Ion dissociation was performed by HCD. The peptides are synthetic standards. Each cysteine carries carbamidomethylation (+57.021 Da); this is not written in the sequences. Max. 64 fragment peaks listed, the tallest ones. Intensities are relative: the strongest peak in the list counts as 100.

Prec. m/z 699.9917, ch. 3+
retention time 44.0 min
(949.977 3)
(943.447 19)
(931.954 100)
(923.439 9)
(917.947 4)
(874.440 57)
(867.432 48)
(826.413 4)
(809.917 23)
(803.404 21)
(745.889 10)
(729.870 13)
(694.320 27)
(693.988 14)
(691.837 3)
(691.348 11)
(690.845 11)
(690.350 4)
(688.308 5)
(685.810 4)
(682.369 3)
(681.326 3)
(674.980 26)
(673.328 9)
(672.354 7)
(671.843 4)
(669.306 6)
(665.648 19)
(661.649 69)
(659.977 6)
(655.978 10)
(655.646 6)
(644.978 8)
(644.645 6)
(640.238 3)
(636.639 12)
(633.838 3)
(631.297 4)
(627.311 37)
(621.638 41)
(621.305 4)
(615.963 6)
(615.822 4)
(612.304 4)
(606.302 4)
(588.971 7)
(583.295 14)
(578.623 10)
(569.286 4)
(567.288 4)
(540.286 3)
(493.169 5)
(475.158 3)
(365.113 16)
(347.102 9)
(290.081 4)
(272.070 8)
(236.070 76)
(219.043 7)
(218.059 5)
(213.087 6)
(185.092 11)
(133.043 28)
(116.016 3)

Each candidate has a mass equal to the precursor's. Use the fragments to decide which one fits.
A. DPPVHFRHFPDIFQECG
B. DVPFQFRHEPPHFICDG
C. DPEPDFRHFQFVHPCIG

A
b and y ions matched in the spectrum: 12 for A, 2 for B and 3 for C.

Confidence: confident
Marked peaks: 931.95 -> b15 2+; 236.07 -> y2; 661.65 -> y16 3+; 867.43 -> b14 2+; 133.04 -> immonium C(cam); 694.32 -> prec-NH3 3+; 803.40 -> b13 2+; 943.45 -> y15 2+; 365.11 -> y3; 693.99 -> prec-H2O 3+; 729.87 -> b12 2+; 185.09 -> a2; 923.44 -> b15-NH3 2+; 673.33 -> b11 2+; 347.10 -> y3-H2O; 272.07 -> EC-H2O internal; 213.09 -> b2; 218.06 -> y2-H2O; 493.17 -> y4; 567.29 -> b9 2+; 290.08 -> EC internal; 640.24 -> y5; 475.16 -> y4-H2O